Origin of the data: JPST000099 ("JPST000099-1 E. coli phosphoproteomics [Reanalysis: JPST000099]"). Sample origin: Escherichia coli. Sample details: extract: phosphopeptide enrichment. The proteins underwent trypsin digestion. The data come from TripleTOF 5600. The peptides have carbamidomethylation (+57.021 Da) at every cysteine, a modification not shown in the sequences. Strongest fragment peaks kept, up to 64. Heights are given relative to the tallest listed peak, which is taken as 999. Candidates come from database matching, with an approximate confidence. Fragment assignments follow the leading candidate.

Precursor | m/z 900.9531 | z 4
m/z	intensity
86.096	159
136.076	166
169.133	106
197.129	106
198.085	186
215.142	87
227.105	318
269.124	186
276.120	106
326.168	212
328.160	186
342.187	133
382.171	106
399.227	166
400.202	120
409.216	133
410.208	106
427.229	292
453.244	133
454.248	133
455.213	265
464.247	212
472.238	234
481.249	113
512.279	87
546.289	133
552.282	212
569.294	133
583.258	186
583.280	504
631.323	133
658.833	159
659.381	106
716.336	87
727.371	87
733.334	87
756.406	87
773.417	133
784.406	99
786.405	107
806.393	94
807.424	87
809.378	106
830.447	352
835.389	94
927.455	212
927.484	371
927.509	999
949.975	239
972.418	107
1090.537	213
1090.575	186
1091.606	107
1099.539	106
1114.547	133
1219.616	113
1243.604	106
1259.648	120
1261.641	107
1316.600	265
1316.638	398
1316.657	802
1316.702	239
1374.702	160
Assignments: 86.096 imm L/I, 136.076 imm Y, 169.133 int PV-CO, 197.129 int PV, 227.105 int PE, 269.124 int PGN, 328.160 b4, 399.227 y3-H2O, 409.216 b5-H2O, 410.208 b5-NH3, 427.229 b5, 455.213 int PVEE, 464.247 y8++, 481.249 b6-NH3, 546.289 y4, 552.282 b7-NH3, 569.294 b7, 658.833 y11++, 659.381 y5, 727.371 b9, 756.406 a10, 773.417 y6, 784.406 b10, 830.447 y7, 927.484 y8, 949.975 y16++, 1090.537 y9, 1219.616 y10, 1243.604 b14-H2O, 1261.641 b14, 1316.657 y11, 1374.702 b15
Best match: GGVNVAAGTGISNYINTIPVEEQPEYPGNLELER
Reliability: 90%
Modified residues: none | Formula: C157H246N42O55 | Precursor error: +2.5 ppm | Explained intensity: 51% | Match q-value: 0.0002 | Neutral mass: 3599.783 Da | Order not fixed by the main ion series: G1-N4, G8-T9, I11-Y14, N16-I18, P19-Q23, E31-R34